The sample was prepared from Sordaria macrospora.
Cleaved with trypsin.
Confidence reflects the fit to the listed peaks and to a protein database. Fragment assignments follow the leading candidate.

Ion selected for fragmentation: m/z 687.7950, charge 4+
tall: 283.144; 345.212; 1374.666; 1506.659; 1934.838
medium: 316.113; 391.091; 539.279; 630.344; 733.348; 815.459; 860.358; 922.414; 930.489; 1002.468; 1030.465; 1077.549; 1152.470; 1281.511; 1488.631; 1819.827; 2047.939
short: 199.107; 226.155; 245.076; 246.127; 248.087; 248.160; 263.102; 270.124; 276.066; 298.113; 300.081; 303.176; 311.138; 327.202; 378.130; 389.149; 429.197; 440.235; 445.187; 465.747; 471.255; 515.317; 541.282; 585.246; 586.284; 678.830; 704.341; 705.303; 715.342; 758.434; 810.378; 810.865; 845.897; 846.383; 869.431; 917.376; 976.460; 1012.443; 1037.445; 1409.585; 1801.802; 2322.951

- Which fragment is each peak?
    303.176 y2 +QR
  440.235 y3 +H
  541.282 y4 +T
  704.341 y5 +Y
  922.414 y6 +W(+31.99)
  1037.445 y7 +D
  1152.470 y8 +D
  1281.511 y9 +E
  1409.585 y10 +K
  705.303 y10^2
  1506.659 y11 +P
  810.378 y12^2 +L
  845.897 y13^2 +A
  1819.827 y14 +E
  1934.838 y15 +D
  2047.939 y16 +I
  2322.951 y18 +DC(+57.02)
  311.138 b2 +YF
  1488.631 y11-H2O
  1801.802 y14-H2O
  283.144 a2
  316.113 int. DEA
  378.130 int. FDD
  389.149 int. DC(+57.02)I
  391.091 int. DDC(+57.02)
  429.197 int. IDEA
  585.246 int. PKEDD

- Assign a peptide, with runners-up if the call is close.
  #1 YFDDC(+57.02)IDEALPKEDDW(+31.99)YTHQR: high, 90%

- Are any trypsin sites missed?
  It contains 1, located after K12.

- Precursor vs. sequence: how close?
  Error in ppm: +2.3 (calculated m/z 687.7934).

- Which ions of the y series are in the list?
  y2, y3, y4, y5, y6, y7, y8, y9, y10, y11, y12, y13, y14, y15, y16 and y18.

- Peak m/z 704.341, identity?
  m/z 704.341 is identified as y5, representing the last 5 residues (YTHQR), charge 1+.